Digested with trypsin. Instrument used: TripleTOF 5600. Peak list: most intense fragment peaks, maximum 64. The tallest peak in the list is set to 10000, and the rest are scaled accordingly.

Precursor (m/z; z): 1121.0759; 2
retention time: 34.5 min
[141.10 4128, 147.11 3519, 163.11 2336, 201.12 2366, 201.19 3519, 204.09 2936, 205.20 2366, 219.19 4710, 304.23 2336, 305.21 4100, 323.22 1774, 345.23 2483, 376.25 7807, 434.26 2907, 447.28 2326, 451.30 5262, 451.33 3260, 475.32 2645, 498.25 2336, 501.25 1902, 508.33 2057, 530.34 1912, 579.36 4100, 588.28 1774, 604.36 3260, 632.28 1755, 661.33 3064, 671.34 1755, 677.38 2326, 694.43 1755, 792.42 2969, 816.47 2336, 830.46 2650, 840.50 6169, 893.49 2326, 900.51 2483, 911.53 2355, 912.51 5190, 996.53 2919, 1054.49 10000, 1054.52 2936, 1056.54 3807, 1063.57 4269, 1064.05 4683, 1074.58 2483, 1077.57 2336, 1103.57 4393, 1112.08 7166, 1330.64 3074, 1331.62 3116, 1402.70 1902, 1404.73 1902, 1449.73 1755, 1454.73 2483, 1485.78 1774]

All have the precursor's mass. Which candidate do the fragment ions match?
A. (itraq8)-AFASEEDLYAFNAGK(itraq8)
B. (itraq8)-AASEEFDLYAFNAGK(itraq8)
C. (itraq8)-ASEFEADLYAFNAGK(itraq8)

The answer is (itraq8)-AASEEFDLYAFNAGK(itraq8), option B. b and y ions with a match: 9 for A, 12 for B and 9 for C.

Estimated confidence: 99%
Interpreted peaks: 451.33 is y1, 508.33 is y2, 579.36 is y3, 840.50 is y5, 911.53 is y6, 1074.58 is y7, 1449.73 is y10, 376.25 is b1, 447.28 is b2, 792.42 is b5, 1054.49 is b7, 1330.64 is b9, 1112.08 is prec-H2O²⁺, 305.21 is cleaved tag, 1331.62 is b9 M+1